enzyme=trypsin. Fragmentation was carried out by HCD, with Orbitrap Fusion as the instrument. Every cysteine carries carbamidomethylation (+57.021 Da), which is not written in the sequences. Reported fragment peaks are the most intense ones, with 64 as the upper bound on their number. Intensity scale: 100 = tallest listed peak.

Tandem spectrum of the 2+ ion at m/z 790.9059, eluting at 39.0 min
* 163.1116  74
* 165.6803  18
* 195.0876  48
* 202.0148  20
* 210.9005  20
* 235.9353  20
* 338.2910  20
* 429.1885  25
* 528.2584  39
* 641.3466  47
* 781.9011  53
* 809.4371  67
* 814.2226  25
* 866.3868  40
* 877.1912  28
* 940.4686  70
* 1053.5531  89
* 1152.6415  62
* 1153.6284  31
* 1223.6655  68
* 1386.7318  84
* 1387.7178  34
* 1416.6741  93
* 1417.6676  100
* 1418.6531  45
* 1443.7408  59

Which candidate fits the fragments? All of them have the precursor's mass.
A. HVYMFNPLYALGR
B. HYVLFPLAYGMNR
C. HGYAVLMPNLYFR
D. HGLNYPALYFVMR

C (HGYAVLMPNLYFR). Ion matches (b and y): 1 for A, 1 for B, 11 for C and 3 for D.

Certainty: high
Peak annotations: 195.0876: b2 | 429.1885: b4 | 528.2584: b5 | 641.3466: b6 | 781.9011: precursor-H2O²⁺ | 809.4371: y6 | 940.4686: y7 | 1053.5531: y8 | 1152.6415: y9 | 1223.6655: y10 | 1386.7318: y11 | 1443.7408: y12